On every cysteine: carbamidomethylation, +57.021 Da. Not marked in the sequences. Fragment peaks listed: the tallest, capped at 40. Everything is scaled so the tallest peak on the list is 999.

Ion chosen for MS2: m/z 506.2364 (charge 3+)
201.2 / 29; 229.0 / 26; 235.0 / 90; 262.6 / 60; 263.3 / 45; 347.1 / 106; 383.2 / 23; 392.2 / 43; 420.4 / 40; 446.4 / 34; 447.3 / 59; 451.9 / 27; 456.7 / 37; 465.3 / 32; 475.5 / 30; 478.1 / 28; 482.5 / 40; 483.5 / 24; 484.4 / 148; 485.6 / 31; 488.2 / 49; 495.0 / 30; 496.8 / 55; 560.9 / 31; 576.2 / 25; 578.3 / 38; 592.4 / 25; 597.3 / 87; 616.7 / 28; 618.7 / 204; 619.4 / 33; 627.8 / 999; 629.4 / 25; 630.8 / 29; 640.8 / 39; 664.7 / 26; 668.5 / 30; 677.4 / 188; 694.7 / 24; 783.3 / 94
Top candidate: YVERYETEGNEK (confident)
Modified residues: none; Calculated mass: 1515.6842 Da; Explained intensity: 44%; Bonds covered: 3 of 11; Order not fixed by the main ion series: Y1-V2, R4-E8, G9-K12
Peak annotations:
- 627.8: y10^2
- 677.4: y6 or y11^2
- 447.3: y4
- 263.3: b2
- 392.2: b3

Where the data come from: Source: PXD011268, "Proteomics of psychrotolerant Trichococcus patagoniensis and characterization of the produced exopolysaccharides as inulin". This sample is of Trichococcus patagoniensis origin. Digested with trypsin. These are CID spectra acquired on LTQ Orbitrap. Fragment masses are of low resolution, good to about 0.5 m/z.